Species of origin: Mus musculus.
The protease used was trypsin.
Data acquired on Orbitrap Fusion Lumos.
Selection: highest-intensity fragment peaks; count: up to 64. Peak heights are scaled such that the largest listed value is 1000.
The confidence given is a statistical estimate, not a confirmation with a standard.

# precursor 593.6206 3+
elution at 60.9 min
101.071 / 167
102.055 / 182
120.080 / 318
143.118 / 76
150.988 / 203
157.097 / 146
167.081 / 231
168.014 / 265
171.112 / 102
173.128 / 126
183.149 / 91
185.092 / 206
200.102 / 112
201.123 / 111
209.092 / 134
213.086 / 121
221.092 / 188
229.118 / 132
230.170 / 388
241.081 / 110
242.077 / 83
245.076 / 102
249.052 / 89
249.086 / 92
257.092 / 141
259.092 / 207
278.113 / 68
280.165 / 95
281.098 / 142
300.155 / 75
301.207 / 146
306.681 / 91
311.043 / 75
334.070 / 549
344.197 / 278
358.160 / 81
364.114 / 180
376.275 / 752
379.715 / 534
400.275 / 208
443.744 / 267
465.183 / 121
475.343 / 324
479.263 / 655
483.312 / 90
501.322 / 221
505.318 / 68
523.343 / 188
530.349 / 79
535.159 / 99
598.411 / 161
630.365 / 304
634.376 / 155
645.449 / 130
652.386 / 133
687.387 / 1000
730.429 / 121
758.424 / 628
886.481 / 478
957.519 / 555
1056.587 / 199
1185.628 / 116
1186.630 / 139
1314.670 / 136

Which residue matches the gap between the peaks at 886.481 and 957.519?
The step is 71.038; alanine (A) has residue mass 71.037 and matches it.

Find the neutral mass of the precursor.
The expression (m/z − 1.00728) × 3 evaluates to 1777.840 Da.

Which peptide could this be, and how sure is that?
  (tmt)-AVTEGAQAVEEPSIC(mmts) (prob. 99%)

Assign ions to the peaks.
Imm-Q = 101.07; Imm-E = 102.06; y1 = 168.01; cleaved tag = 230.17; y2 = 281.10; AVE internal = 300.16; b1 = 301.21; VEE internal = 358.16; b2 = 400.28; y4 = 465.18; b3-H2O = 483.31; b3 = 501.32; b4 = 630.37; b5 = 687.39; a6 = 730.43; b6 = 758.42; b7 = 886.48; b8 = 957.52; b9 = 1056.59; b10 = 1185.63; b10 isotope = 1186.63; b11 = 1314.67

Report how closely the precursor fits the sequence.
The error is -1.7 ppm relative to the theoretical m/z of 593.6216.